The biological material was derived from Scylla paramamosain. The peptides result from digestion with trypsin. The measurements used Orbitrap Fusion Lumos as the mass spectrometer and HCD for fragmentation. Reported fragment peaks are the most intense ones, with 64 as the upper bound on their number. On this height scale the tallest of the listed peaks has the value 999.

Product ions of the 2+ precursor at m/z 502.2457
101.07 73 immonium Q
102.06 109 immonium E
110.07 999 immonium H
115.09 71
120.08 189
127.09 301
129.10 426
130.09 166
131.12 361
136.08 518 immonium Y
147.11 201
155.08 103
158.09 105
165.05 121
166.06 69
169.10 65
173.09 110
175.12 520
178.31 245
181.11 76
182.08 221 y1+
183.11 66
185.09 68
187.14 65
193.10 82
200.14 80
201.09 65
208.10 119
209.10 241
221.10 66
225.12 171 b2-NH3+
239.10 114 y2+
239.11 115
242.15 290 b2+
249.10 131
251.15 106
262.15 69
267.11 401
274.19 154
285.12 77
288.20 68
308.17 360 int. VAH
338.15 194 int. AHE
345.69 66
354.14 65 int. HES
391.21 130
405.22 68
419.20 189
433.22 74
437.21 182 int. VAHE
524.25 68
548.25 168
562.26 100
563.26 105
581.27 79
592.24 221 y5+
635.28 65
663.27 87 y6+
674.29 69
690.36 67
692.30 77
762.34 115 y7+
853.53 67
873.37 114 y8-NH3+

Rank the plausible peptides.
LQVAHESGY
Estimated probability: 99%

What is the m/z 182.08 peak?
Identity of m/z 182.08: y1+ - the last residue (Y), charge 1+.

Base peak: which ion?
m/z 110.07 represents immonium H, namely the immonium ion of histidine.

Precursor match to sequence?
A theoretical m/z of 502.2458 puts the error at -0.2 ppm.